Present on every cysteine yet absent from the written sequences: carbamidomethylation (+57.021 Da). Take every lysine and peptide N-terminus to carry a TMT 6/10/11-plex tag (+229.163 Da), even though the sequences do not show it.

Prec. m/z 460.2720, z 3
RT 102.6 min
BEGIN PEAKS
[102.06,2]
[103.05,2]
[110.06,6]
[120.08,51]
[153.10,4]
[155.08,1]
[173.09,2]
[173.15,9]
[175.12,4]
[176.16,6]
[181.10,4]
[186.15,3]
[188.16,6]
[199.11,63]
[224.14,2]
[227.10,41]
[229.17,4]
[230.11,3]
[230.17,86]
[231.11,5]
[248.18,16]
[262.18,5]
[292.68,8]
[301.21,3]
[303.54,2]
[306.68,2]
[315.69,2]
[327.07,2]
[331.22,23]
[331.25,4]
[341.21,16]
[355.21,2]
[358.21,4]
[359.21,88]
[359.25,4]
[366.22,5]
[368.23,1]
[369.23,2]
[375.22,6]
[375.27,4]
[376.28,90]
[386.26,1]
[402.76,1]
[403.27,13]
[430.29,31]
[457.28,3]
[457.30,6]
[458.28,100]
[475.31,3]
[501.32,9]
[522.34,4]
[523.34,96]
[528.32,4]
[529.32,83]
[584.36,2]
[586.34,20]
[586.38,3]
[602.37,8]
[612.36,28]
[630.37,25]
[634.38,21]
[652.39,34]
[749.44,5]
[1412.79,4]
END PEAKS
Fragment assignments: 376.28 = y1, 523.34 = y2, 262.18 = y2^2+, 652.39 = y3, 749.44 = y4, 375.22 = y4^2+, 359.21 = b1, 458.28 = b2, 529.32 = b3, 630.37 = b4, 359.25 = y1-NH3, 634.38 = y3-H2O, 366.22 = y4-H2O^2+, 612.36 = b4-H2O, 331.22 = a1, 430.29 = a2, 501.32 = a3, 602.37 = a4, 155.08 = int(AT-H2O), 173.09 = int(AT), 181.10 = int(TP-H2O), 199.11 = int(TP), 227.10 = int(PE), 102.06 = immonium E, 120.08 = immonium F, 230.17 = whole tag
Candidate: EVATPEFK
Est. probability: 99%
Precursor error: +2.3 ppm
Explained intensity: 83%
Cleavages seen: 7 of 7
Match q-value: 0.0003
Protein: Serine hydroxymethyltransferase (EMIHUDRAFT_433725, R1DPF5)
Protein positions: 298-305
Species: Emiliania huxleyi
Neutral mass: 1377.794 Da
Order taken from the database: none

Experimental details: The sample was taken from Emiliania huxleyi. The enzyme used for digestion was trypsin. Fragmentation by HCD; spectra measured on Q Exactive HF.